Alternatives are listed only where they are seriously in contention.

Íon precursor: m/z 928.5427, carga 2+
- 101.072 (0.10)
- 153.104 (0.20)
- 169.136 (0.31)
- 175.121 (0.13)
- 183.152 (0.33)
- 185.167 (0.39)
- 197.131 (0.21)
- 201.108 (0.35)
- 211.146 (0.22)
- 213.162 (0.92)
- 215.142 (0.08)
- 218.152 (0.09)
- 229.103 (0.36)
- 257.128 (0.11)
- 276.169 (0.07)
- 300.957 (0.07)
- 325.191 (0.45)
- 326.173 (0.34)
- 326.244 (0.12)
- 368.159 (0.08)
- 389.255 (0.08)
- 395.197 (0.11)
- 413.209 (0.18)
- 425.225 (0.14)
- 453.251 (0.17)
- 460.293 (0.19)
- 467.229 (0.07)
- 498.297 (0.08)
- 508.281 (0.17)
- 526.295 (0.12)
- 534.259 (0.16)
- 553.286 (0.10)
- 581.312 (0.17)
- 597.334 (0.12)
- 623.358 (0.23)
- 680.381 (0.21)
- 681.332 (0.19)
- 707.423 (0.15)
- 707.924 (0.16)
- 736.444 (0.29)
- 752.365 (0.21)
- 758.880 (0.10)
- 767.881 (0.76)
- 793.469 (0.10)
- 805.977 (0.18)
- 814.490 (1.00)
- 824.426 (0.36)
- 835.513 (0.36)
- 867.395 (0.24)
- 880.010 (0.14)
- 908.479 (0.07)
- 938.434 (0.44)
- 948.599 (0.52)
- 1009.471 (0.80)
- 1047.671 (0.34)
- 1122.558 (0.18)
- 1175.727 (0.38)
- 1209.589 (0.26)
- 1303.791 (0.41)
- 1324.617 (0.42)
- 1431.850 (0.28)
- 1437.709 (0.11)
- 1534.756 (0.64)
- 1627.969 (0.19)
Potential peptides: {"PMPVQQQVIVLYALTR": "high"}
Mods: none
Elemental formula: C85H142N22O22S
Theoretical neutral mass: 1855.0390 Da
Precursor error: +17.2 ppm
Explained intensity: 44%
Cleavages seen: 14 of 15
Measured neutral mass: 1855.071 Da
Assignments: 101.072 [immonium Q]; 175.121 [y1]; 201.108 [a2]; 229.103 [b2]; 276.169 [y2]; 325.191 [internal-PVQ]; 389.255 [y3]; 425.225 [b4]; 453.251 [internal-PVQQ]; 460.293 [y4]; 553.286 [b5]; 581.312 [internal-PVQQQ]; 623.358 [y5]; 680.381 [internal-PVQQQV]; 707.423 [y12-H2O^2+]; 707.924 [y12-H2O^2+ isotope]; 736.444 [y6]; 805.977 [y14-NH3^2+]; 814.490 [y14^2+]; 835.513 [y7]; 880.010 [y15^2+]; 908.479 [b8]; 948.599 [y8]; 1047.671 [y9]; 1175.727 [y10]; 1303.791 [y11]; 1431.850 [y12]; 1627.969 [y14]

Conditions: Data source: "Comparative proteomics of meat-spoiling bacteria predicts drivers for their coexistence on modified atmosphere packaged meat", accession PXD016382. Proteins were digested with trypsin. Run on Q Exactive HF-X, fragmented with HCD.